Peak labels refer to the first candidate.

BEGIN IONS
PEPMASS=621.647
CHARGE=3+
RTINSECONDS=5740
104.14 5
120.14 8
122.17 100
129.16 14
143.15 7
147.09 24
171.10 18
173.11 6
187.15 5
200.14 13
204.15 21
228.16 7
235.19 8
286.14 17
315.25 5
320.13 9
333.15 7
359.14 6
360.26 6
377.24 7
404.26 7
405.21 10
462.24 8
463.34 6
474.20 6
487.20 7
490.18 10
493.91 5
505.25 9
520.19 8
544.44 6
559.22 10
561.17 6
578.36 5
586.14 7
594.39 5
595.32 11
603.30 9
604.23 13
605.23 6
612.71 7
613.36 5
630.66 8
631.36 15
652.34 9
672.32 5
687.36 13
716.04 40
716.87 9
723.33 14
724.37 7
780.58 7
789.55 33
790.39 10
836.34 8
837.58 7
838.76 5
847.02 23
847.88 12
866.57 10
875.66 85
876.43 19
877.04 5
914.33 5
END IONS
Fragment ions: 147.09 [y1 +K], 204.15 [y2 +G], 333.15 [y3 +E], 404.26 [y4 +A], 505.25 [y5 +T], 652.34 [y6 +F], 723.33 [y7 +A], 836.34 [y8 +L], 595.32 [y11++ +TDH], 630.66 [y12++ +A], 687.36 [y13++ +L], 716.04 [y14++ +G], 789.55 [y15++ +F], 847.02 [y16++ +D], 875.66 [y17++ +G], 171.10 [b2 +IG], 286.14 [b3 +D], 490.18 [b5 +FG], 603.30 [b6 +L], 129.16 [y1-H2O], 187.15 [y2-NH3], 315.25 [y3-H2O], 866.57 [y17-H2O++], 143.15 [a2], 405.21 [a4], 462.24 [a5], 120.14 [immonium F], 724.37 [y7 iso1]
Possible sequences:
  IGDFGLATDHLAFTAEGK: confident
Modifications: none | Formula: C84H127N21O27 | Calculated mass: 1861.9210 Da | Explained intensity: 54% | Backbone bonds with an ion: 15 of 17 | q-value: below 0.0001 | Source protein: eIF-2-alpha kinase GCN2 (Eif2ak4, Q9QZ05) | Neutral mass: 1861.919 Da

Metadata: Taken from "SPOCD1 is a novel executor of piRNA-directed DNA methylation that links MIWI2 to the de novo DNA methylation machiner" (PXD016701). The sample was prepared from Mus musculus. The study asks how the piRNA-guided protein MIWI2 directs de novo DNA methylation of young transposable elements in male foetal germ cells. Anti-HA affinity purifications from foetal testes of mice carrying HA-tagged SPOCD1 were compared with the same purification from wild-type testes to find SPOCD1-associated proteins, with lysates treated with benzonase. Enzyme: trypsin. Spectra were recorded on Orbitrap Fusion Lumos using HCD fragmentation. MS2 resolution: low (0.5 m/z tolerance).